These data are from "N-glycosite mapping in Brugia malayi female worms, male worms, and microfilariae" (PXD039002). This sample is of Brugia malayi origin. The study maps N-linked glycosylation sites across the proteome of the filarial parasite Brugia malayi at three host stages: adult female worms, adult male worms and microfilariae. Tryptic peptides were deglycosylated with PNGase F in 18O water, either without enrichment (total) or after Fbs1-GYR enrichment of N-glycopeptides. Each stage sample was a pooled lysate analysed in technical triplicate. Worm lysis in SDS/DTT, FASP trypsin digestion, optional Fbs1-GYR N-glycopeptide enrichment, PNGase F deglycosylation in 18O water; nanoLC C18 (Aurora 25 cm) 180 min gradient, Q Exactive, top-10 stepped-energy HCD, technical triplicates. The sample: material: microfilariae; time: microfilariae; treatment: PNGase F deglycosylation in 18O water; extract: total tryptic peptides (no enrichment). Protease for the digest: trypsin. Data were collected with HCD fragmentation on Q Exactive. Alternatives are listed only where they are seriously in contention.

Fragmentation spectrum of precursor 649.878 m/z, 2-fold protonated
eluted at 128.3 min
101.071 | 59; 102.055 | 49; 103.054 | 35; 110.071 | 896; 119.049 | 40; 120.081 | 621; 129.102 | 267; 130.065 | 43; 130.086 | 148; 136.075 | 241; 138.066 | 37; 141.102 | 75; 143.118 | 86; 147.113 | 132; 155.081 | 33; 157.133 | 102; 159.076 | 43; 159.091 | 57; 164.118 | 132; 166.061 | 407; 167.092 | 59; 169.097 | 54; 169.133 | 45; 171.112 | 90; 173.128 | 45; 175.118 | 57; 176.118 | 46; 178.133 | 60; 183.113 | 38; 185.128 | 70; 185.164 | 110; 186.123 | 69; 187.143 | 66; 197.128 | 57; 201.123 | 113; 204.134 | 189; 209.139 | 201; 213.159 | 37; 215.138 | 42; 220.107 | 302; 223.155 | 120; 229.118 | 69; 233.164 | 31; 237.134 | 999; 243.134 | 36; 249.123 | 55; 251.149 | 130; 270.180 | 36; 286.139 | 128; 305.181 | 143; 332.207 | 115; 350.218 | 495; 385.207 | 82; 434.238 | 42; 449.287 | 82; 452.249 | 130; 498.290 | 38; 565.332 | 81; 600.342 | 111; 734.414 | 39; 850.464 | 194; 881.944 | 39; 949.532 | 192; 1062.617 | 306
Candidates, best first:
- VHLVGLDIFTGK - 70%
- VHLVGIDIFTGK - 30%
The sequence fits with Ile and with Leu.
Precursor neutral mass: 1297.741 Da
Fragment matches, assuming the first:
m/z 110.071: imm H
m/z 120.081: imm F
m/z 129.102: y1-H2O
m/z 130.086: y1-NH3
m/z 143.118: GL-CO internal
m/z 147.113: y1
m/z 159.076: TG internal
m/z 171.112: GL internal
m/z 185.164: LV-CO internal
m/z 186.123: y2-H2O
m/z 201.123: LD-CO internal
m/z 204.134: y2
m/z 209.139: a2
m/z 213.159: LV internal
m/z 223.155: HL-CO internal
m/z 229.118: LD internal
m/z 237.134: b2
m/z 249.123: FT internal
m/z 251.149: HL internal
m/z 270.180: LVG internal
m/z 286.139: GLD internal
m/z 305.181: y3
m/z 332.207: b3-H2O
m/z 350.218: b3
m/z 385.207: VGLD internal
m/z 434.238: y4-H2O
m/z 449.287: b4
m/z 452.249: y4
m/z 565.332: y5
m/z 600.342: y11(2+)
m/z 734.414: b7
m/z 850.464: y8
m/z 949.532: y9
m/z 1062.617: y10